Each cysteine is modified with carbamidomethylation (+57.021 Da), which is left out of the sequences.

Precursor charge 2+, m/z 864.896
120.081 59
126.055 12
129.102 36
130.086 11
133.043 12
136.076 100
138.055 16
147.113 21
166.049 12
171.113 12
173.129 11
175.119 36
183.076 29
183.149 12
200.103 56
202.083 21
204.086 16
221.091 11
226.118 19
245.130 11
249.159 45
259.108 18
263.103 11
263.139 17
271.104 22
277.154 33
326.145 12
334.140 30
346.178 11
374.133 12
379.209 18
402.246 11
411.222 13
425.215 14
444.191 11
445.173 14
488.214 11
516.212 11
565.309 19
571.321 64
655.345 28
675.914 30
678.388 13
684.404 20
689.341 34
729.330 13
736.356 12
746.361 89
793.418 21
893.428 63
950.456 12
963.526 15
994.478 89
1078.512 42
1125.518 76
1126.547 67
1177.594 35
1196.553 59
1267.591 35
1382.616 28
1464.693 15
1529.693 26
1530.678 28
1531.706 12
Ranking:
  AQFDAAMTFGPSQMAR, secure
Chemical formula: C74H113N21O23S2
Calculated mass: 1727.7760 Da
Share of listed intensity explained: 43%
Backbone bonds with an ion: 10 of 15
Observed mass: 1727.777 Da
Fragment assignments: y1 at 175.12; y6 at 689.34; y7 at 746.36; y8 at 893.43; y9 at 994.48; y10 at 1125.52; y11 at 1196.55; y12 at 1267.59; y13 at 1382.62; y14 at 1529.69; b2 at 200.10; y7-NH3 at 729.33; b2-NH3 at 183.08; b4-H2O at 444.19; b4-NH3 at 445.17; b5-NH3 at 516.21; internal FD at 263.10; internal FDA at 334.14; immonium F at 120.08

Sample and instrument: Species sampled: Ovis aries. Sample conditions: strain: hair sheep. The peptides come from proteins digested with trypsin. Note that the instrument was Q Exactive Plus.